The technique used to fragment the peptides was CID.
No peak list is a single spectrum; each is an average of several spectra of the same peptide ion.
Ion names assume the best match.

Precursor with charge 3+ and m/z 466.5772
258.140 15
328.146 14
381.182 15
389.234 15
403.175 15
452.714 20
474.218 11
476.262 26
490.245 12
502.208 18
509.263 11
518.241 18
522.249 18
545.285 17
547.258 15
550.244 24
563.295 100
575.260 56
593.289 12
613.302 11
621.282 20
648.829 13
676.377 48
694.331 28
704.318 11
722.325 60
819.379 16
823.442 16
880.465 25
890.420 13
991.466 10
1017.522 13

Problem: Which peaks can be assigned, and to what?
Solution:
389.234: y3
476.262: y4
563.295: y5
676.377: y6
823.442: y7
880.465: y8
1017.522: y9
509.263: y9^2
648.829: y12^2
381.182: b4
518.241: b5
575.260: b6
722.325: b7
258.140: y2-H2O
545.285: y5-H2O
704.318: b7-H2O
452.714: b9-H2O^2
991.466: b10-H2O
490.245: a5
547.258: a6
694.331: a7
403.175: internal HAHG

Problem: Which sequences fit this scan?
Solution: TAHAHGFISSLEK (99%)

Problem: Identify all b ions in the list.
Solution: b4, b5, b6 and b7.

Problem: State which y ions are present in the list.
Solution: y3, y4, y5, y6, y7, y8, y9 and y12.